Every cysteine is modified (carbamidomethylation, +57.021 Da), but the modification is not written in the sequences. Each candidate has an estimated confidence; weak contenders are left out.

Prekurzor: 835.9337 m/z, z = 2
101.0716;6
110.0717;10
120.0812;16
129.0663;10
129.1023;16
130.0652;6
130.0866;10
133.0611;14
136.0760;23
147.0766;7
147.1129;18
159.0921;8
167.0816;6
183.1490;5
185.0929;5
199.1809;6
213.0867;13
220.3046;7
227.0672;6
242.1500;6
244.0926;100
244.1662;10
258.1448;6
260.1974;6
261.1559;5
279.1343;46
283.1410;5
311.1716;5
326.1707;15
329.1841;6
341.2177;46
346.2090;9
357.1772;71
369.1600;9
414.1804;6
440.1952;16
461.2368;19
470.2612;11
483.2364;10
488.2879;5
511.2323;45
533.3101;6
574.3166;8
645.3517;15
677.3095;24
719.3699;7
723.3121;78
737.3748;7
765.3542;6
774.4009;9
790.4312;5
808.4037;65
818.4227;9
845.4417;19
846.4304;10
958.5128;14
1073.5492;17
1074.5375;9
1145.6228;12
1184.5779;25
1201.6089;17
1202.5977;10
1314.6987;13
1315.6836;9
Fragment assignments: y1+ +K at 147.1129 | y3+ +AQ at 346.2090 | y4+ +D at 461.2368 | y5+ +I at 574.3166 | y6+ +A at 645.3517 | y7+ +E at 774.4009 | y8+ +A at 845.4417 | y9+ +I at 958.5128 | y10+ +D at 1073.5492 | y11+ +Q at 1201.6089 | y12+ +I at 1314.6987 | b2+ +DQ at 244.0926 | b3+ +L at 357.1772 | b4+ +I at 470.2612 | y1-H2O+ at 129.1023 | y1-NH3+ at 130.0866 | y2-NH3+ at 258.1448 | y11-NH3+ at 1184.5779 | b2-NH3+ at 227.0672 | a3+ at 329.1841 | imm. Q at 101.0716
Putative peptide: DQLIQDIAEAIDAQK (99%)
Molecular formula: C71H119N19O27 | Error: +0.3 ppm | Intensity explained: 40% | Backbone bonds with an ion: 12 of 14 | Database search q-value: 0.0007 | Observed mass: 1669.853 Da

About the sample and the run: For digestion, trypsin was used. These are deconvoluted peaks, so an ion of higher charge, the precursor included, can appear at its 1+ m/z.